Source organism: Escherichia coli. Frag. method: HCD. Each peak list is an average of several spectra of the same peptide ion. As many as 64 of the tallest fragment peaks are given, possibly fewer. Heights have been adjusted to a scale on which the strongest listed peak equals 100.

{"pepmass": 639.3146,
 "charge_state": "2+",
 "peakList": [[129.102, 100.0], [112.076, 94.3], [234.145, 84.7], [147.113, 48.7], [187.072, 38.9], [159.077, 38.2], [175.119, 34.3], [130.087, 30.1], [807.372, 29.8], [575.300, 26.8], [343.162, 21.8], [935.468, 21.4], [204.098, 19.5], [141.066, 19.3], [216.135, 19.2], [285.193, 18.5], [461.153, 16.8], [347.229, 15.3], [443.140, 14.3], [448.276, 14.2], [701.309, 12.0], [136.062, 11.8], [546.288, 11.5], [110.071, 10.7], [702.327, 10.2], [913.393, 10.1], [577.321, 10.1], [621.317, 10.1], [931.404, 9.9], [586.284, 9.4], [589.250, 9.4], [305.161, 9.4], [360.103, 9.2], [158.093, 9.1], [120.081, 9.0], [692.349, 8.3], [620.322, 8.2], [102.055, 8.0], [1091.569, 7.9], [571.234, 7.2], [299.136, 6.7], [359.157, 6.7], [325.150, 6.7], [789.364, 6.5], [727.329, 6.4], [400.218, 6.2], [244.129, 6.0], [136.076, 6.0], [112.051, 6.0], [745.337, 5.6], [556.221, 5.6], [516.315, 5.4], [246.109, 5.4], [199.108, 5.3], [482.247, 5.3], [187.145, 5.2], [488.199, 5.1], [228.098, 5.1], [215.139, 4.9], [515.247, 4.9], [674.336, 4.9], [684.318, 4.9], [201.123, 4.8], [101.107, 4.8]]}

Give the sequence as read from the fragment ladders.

For precursor m/z 639.3146 and charge 2+: neutral mass 1276.615 Da.

y-ion series, C-terminus onward, starting at 19.018 (water plus a proton):
y1 147.113: +128.095 = K
y2 234.145: +87.032 = S
y3 347.229: +113.084 = L/I
y4 448.276: +101.047 = T
y5 577.321: +129.045 = E
y6 692.349: +115.028 = D
y7 807.372: +115.023 = D
y8 935.468: +128.096 = K
y(n) 1091.569: +156.101 = a gap consistent with R, or G + V
Final y -> MH+: 186.05 = a gap consistent with A + D, or E + G

b series, read from the N-terminus, starting from a proton (1.007):
b(n) 187.072: +186.065 = a gap consistent with W, or A + D, or E + G
b(n) 343.162: +156.090 = a gap consistent with R, or G + V
b(n) 586.284: +243.122 = a gap consistent with D + K, or R + S
b(n) 701.309: +115.025 = D
b(n) 931.404: +230.095 = a gap consistent with E + T, or M + V
Subtracting water and the last b ion from MH+: 328.21 = residues not identified by this step

These singly charged ions give only part of the sequence: [186.065][156.090]KDDETLSK. Leu and Ile weigh the same, so both are written L.

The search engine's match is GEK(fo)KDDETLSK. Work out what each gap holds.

186.065: GE, 186.064 by calculation
156.090: K(fo), 156.090 by calculation
Whole peptide: calculated 1276.615 Da, measured 1276.615.

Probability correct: 99%
Peak identities: 101.11 = imm. K, 102.06 = imm. E, 129.10 = y1-H2O, 130.09 = y1-NH3, 147.11 = y1, 159.08 = a2, 187.07 = b2, 187.15 = internal-TL-CO, 201.12 = internal-LS, 215.14 = internal-TL, 216.14 = y2-H2O, 234.15 = y2, 244.13 = internal-KD, 285.19 = internal-K(fo)K, 325.15 = b3-H2O, 343.16 = b3, 347.23 = y3, 359.16 = internal-KDD, 360.10 = internal-DDE, 400.22 = internal-K(fo)KD, 448.28 = y4, 461.15 = internal-DDET, 488.20 = internal-KDDE, 515.25 = internal-K(fo)KDD, 546.29 = y9^2+, 577.32 = y5, 586.28 = b5, 674.34 = y6-H2O, 692.35 = y6, 701.31 = b6, 789.36 = y7-H2O, 807.37 = y7, 913.39 = b8-H2O, 931.40 = b8, 935.47 = y8, 1091.57 = y9